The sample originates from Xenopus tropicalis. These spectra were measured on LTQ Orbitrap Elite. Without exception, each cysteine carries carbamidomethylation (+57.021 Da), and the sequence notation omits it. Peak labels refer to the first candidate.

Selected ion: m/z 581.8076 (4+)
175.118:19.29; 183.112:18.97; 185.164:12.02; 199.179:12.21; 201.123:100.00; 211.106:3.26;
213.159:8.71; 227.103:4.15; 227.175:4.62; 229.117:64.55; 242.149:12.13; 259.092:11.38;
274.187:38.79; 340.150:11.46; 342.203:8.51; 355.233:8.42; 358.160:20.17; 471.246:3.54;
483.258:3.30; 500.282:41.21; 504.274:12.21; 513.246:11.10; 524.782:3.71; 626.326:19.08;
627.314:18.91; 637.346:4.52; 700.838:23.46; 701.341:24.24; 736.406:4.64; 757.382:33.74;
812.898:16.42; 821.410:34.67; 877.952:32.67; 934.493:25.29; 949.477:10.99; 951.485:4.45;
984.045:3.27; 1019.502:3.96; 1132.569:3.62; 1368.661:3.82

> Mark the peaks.
mz,ion
175.118,y1 +R
274.187,y2 +V
500.282,y4 +PE
637.346,y5 +H
736.406,y6 +V
504.274,y8++ +RD
700.838,y11++ +FMD
757.382,y12++ +L
821.410,y13++ +Q
877.952,y14++ +L
934.493,y15++ +L
524.782,y17++++ +EV
229.117,b2 +VQ[Deamidated]
358.160,b3 +E
483.258,y4-NH3
812.898,y13-NH3++
211.106,b2-H2O
340.150,b3-H2O
201.123,a2
185.164,int VL-CO
199.179,int LL-CO
213.159,int VL
227.103,int PE
227.175,int LL
242.149,int LQ
259.092,int Q[Deamidated]E
342.203,int EVL
355.233,int LLQ
471.246,int Q[Deamidated]EVL
701.341,y11++ iso1

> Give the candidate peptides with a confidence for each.
VQ[Deamidated]EVLLQLFMDRDVHPEVR (confident)